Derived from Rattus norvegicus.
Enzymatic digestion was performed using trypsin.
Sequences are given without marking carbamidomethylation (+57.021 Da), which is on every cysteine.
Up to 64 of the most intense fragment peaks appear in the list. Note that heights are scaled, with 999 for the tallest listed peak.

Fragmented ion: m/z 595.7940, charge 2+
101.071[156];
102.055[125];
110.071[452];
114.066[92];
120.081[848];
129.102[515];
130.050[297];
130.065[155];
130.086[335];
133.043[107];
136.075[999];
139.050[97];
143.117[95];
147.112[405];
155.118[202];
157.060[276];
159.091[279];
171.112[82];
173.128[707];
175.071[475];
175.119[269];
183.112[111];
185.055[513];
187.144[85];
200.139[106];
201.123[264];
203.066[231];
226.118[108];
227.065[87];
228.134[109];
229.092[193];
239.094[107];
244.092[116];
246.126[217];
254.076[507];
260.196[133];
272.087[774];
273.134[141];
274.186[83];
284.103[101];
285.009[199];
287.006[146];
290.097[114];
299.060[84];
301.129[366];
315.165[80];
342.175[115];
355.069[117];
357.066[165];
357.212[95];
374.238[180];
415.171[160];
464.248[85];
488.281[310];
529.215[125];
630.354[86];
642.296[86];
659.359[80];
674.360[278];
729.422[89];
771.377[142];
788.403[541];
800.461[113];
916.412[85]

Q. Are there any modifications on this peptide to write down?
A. No, nothing to report.

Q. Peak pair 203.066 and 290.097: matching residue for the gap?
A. The step is 87.031; serine (S) has residue mass 87.032 and matches it.

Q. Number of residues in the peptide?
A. Residue count: 10.

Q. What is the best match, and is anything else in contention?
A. DSSINWNNLK - 0.99

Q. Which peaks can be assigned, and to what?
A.
m/z 129.102: y1-H2O+
m/z 130.086: y1-NH3+
m/z 147.112: y1+
m/z 159.091: W immonium
m/z 175.071: a2+
m/z 185.055: b2-H2O+
m/z 203.066: b2+
m/z 260.196: y2+
m/z 272.087: b3-H2O+
m/z 290.097: b3+
m/z 315.165: internal SIN
m/z 342.175: internal NNL
m/z 357.212: y3-NH3+
m/z 374.238: y3+
m/z 415.171: internal NWN
m/z 488.281: y4+
m/z 529.215: internal NWNN
m/z 674.360: y5+
m/z 771.377: y6-NH3+
m/z 788.403: y6+

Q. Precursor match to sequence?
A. Theory gives m/z 595.7937; the error is then +0.6 ppm.

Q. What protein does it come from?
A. Serotransferrin (Tf, P12346), residues 457 to 466; number of other genes with the same peptide: 1.

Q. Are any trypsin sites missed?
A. Missed cleavages: none.

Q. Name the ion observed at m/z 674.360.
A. You are looking at y5+ at m/z 674.360, which corresponds to the last 5 residues (WNNLK), charge 1+.